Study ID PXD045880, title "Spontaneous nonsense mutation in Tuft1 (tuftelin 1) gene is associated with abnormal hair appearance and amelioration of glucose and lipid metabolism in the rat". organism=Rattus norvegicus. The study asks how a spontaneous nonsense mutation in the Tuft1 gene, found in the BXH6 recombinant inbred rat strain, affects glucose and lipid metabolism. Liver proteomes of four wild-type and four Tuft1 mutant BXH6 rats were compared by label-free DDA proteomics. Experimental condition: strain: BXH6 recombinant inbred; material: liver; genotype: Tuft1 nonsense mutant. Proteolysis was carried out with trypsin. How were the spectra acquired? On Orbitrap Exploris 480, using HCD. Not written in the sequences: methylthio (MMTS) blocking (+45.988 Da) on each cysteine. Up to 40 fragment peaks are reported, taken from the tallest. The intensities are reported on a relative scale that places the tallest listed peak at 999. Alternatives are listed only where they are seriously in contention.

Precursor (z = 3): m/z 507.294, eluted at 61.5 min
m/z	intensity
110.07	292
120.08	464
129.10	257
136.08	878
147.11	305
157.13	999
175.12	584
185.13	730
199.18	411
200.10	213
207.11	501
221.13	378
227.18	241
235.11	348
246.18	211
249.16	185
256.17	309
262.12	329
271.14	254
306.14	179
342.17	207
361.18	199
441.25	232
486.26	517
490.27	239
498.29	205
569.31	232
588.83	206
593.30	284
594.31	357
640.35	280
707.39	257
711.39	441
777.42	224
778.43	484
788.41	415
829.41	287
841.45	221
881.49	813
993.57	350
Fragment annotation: {"y1": 175.12, "y5": 569.31, "y6": 640.35, "y7": 711.39, "y9": 881.49, "y9^2": 441.25, "b2": 185.13, "b3": 256.17, "y12-17^2": 588.83, "a2": 157.13, "internal AAQ": 271.14, "internal AAAQ": 342.17, "immonium H": 110.07}
Proposed sequence: LAAAQAIGLAAAHSVR, probability 99%
Modified residues: none
Formula: C66H114N22O19
Calculated mass: 1518.8631 Da
Share of listed intensity explained: 38%
Protein: Biogenesis of lysosome-related organelles complex 1 subunit 3 (Bloc1s3, D4A3V6)
Location: 170-185